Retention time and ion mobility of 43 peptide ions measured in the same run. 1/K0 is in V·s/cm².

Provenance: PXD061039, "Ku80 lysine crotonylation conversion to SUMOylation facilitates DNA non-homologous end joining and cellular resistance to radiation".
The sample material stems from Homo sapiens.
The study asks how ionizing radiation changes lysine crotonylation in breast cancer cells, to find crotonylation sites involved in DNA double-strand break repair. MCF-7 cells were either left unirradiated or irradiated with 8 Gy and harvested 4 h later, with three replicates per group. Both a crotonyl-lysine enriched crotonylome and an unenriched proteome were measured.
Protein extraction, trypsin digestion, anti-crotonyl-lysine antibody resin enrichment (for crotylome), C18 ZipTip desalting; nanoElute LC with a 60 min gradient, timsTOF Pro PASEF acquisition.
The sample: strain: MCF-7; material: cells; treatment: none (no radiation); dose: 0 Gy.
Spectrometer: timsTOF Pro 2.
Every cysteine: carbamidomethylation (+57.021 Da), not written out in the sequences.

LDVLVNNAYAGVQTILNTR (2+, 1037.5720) RT 77.6 min; 1/K0 = 1.215
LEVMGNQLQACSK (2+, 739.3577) RT 27.1 min; 1/K0 = 1.021
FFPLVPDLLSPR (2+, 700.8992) RT 81.7 min; 1/K0 = 0.992
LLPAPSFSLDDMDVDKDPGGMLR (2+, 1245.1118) RT 71.4 min; 1/K0 = 1.314
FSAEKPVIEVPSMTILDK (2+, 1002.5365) RT 60.4 min; 1/K0 = 1.210
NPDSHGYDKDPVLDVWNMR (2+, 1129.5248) RT 48.7 min; 1/K0 = 1.217
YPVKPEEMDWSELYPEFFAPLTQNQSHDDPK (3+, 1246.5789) RT 78.9 min; 1/K0 = 1.167
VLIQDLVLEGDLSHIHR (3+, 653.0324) RT 58.4 min; 1/K0 = 0.903
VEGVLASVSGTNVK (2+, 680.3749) RT 29.0 min; 1/K0 = 0.988
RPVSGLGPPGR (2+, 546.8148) RT 7.2 min; 1/K0 = 0.873
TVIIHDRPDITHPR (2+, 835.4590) RT 10.7 min; 1/K0 = 1.100
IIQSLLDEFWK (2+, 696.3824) RT 78.4 min; 1/K0 = 0.995
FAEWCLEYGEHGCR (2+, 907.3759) RT 33.7 min; 1/K0 = 1.152
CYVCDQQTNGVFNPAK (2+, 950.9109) RT 27.3 min; 1/K0 = 1.142
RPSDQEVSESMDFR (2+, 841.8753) RT 18.0 min; 1/K0 = 1.053
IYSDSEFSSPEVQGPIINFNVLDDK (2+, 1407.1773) RT 78.1 min; 1/K0 = 1.347
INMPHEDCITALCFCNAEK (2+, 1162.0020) RT 47.7 min; 1/K0 = 1.250
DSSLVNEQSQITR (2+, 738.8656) RT 20.4 min; 1/K0 = 0.997
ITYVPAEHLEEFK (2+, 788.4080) RT 36.3 min; 1/K0 = 1.121
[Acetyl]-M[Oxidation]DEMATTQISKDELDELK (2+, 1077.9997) RT 50.2 min; 1/K0 = 1.245
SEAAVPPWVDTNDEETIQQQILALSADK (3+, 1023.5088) RT 81.0 min; 1/K0 = 1.070
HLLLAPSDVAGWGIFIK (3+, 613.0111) RT 78.2 min; 1/K0 = 0.936
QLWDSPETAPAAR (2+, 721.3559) RT 28.7 min; 1/K0 = 1.000
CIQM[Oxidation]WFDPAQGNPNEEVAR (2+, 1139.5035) RT 49.6 min; 1/K0 = 1.229
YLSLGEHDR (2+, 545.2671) RT 9.3 min; 1/K0 = 0.894
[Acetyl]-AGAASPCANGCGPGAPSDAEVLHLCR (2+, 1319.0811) RT 43.4 min; 1/K0 = 1.319
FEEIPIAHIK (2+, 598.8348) RT 32.8 min; 1/K0 = 0.949
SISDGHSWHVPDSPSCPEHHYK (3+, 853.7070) RT 14.0 min; 1/K0 = 1.008
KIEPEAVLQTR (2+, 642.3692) RT 20.1 min; 1/K0 = 0.971
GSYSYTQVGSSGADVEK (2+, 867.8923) RT 17.9 min; 1/K0 = 1.094
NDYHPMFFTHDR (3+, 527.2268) RT 20.1 min; 1/K0 = 0.825
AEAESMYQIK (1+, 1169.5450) RT 16.4 min; 1/K0 = 0.825
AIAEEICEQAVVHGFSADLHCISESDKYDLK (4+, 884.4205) RT 63.0 min; 1/K0 = 1.087
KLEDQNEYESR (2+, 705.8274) RT 5.5 min; 1/K0 = 0.982
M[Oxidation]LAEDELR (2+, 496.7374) RT 12.2 min; 1/K0 = 0.852
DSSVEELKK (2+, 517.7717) RT 4.4 min; 1/K0 = 0.852
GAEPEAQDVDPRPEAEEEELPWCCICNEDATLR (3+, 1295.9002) RT 60.4 min; 1/K0 = 1.113
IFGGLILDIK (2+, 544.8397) RT 72.1 min; 1/K0 = 0.886
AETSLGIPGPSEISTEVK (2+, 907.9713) RT 49.7 min; 1/K0 = 1.140
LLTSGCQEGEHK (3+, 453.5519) RT 3.3 min; 1/K0 = 0.764
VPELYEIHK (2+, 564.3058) RT 20.4 min; 1/K0 = 0.881
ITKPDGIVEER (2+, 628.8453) RT 10.4 min; 1/K0 = 0.949
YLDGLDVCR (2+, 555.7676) RT 30.8 min; 1/K0 = 0.885